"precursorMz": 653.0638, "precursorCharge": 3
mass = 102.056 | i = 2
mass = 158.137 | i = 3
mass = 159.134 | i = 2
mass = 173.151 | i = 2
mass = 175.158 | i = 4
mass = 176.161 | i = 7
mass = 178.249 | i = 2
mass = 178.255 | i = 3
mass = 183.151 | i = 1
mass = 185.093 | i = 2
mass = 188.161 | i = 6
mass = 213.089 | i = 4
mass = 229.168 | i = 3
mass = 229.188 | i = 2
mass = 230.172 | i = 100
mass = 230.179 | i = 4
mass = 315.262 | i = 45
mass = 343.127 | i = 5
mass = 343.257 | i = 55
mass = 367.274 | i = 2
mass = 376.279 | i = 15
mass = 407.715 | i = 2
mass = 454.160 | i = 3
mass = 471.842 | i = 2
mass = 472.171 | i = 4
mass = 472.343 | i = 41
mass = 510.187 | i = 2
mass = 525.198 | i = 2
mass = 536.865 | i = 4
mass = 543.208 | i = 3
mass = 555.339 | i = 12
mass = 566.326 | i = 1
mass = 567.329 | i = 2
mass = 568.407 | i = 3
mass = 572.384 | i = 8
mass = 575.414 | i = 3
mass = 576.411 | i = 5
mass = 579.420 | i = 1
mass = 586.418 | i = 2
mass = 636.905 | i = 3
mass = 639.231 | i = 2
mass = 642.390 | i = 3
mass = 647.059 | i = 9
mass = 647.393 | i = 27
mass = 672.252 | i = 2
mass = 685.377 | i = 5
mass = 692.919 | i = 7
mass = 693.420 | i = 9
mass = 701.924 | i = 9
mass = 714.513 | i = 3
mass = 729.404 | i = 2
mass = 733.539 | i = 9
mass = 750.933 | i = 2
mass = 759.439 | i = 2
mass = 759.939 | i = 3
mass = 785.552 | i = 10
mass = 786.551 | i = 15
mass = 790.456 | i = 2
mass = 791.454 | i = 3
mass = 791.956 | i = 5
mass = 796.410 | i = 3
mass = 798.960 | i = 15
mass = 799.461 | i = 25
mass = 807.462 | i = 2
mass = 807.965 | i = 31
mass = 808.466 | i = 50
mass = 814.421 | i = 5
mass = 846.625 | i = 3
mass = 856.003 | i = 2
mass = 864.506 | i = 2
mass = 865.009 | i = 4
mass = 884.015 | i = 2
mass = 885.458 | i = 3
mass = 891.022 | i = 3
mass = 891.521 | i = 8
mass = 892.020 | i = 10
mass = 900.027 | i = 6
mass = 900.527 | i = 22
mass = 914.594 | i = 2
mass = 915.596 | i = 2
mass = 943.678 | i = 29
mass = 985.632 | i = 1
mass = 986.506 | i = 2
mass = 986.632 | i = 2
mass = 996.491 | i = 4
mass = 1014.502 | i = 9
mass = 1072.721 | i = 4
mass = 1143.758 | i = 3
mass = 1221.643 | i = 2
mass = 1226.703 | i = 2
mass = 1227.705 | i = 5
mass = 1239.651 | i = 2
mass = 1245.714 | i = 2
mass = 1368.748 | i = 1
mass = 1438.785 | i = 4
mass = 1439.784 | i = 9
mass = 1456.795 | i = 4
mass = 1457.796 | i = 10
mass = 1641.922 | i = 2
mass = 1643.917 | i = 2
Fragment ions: -
Possible peptides: not identified
Precursor neutral mass: 1956.170 Da

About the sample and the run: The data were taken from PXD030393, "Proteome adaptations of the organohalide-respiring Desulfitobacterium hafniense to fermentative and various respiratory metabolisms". Source species: Desulfitobacterium hafniense DCB-2. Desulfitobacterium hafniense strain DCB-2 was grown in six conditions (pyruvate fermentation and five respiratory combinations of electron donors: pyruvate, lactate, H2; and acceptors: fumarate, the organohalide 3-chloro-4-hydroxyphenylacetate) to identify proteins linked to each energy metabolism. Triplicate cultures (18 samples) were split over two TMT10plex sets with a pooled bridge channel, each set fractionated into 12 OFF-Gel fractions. Conditions of this sample: strain: DCB-2; material: cells; extract: OFF-Gel peptide fraction; fraction: 03. Digestion was done with trypsin. Acquisition: HCD on Orbitrap Fusion Lumos.